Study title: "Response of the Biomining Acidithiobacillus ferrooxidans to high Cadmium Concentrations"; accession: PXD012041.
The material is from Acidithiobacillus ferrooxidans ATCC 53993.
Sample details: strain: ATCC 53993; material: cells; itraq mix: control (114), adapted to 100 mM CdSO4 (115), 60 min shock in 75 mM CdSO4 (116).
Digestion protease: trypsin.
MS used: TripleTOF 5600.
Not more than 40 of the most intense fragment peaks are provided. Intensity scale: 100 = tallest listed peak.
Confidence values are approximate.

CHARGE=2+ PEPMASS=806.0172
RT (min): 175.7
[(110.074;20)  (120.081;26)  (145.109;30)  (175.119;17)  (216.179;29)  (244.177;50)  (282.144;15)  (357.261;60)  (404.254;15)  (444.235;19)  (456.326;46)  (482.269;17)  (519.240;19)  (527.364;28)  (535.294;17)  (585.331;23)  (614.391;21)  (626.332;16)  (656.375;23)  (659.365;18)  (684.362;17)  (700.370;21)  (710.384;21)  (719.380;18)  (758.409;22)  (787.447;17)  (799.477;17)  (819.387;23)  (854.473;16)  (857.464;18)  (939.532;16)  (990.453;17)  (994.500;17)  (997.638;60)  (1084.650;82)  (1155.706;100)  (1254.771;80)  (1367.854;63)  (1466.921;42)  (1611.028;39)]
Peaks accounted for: 175.119 y1 +R; 997.638 y9; 1155.706 y11 +AS; 1254.771 y12 +V; 1367.854 y13 +I; 244.177 b1 +[iTRAQ4plex]-V; 357.261 b2 +I; 456.326 b3 +V; 527.364 b4 +A; 614.391 b5 +S; 216.179 a1; 1611.028 p; 145.109 intact tag
Putative IDs: {"[iTRAQ4plex]-VIVASPTTLIALLR": "90%"}
Elemental formula: C72[13C]3H135N18[15N]O19
Mass error: -3.4 ppm
Intensity explained: 51%
Bond coverage: 6 of 13
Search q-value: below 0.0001
Neutral mass: 1610.020 Da
Order not shown by the fragments: P6-L13